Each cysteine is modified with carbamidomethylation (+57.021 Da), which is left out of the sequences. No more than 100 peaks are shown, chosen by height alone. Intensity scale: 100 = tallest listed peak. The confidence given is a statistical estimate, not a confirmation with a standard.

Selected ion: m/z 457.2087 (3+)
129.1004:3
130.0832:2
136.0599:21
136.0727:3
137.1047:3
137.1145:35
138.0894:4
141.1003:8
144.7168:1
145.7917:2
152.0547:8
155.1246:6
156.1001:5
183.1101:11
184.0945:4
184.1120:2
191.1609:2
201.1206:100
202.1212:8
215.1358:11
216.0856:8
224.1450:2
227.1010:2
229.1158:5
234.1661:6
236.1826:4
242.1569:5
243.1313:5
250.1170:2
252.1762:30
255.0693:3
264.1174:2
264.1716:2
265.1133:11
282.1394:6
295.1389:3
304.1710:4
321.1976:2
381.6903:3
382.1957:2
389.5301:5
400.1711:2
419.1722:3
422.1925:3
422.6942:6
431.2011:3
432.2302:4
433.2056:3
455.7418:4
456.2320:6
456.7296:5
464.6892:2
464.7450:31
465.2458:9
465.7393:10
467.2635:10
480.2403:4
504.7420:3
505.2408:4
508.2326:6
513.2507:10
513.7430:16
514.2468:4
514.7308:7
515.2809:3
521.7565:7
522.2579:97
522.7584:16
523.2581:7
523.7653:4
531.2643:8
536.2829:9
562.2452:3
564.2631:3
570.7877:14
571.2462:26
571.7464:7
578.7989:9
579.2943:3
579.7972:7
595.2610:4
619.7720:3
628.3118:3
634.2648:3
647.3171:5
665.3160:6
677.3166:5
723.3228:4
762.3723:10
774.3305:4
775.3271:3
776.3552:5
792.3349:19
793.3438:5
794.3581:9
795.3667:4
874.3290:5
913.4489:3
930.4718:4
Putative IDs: {"DLDR(+10)PESQS(ph)PK(+8)": "80%", "DLDR(+10)PES(ph)QSPK(+8)": "20%"}
The peaks do not settle the modification site.
Precursor neutral mass: 1368.604 Da
Fragment assignments, assuming the first: 137.1145 y1-H2O, 155.1246 y1, 201.1206 a2, 202.1212 a2+i, 227.1010 internal-PE, 229.1158 b2, 234.1661 y2-H2O, 252.1762 y2, 265.1133 y4-H2O(2+), 282.1394 internal-DR(+10), 321.1976 y3-H3PO4, 381.6903 y7-H3PO4(2+), 382.1957 y7-H3PO4(2+)+i, 419.1722 y3, 464.7450 y8-H3PO4(2+), 465.2458 y8-H3PO4(2+)+i, 465.7393 y8-H3PO4(2+)+2i, 480.2403 internal-R(+10)PES, 508.2326 internal-DR(+10)PE, 522.2579 y9-H3PO4(2+), 522.7584 y9-H3PO4(2+)+i, 523.2581 y9-H3PO4(2+)+2i, 523.7653 y9-H3PO4(2+)+3i, 536.2829 y5-H3PO4, 562.2452 y9-H2O(2+), 571.2462 y9(2+), 571.7464 y9(2+)+i, 578.7989 y10-H3PO4(2+), 579.2943 y10-H3PO4(2+)+i, 634.2648 y5, 665.3160 y6-H3PO4, 762.3723 y7-H3PO4

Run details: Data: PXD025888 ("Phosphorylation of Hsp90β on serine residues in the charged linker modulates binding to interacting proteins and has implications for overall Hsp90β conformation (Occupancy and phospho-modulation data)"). Biological source: Homo sapiens. Measurements were performed with Orbitrap Fusion as the instrument.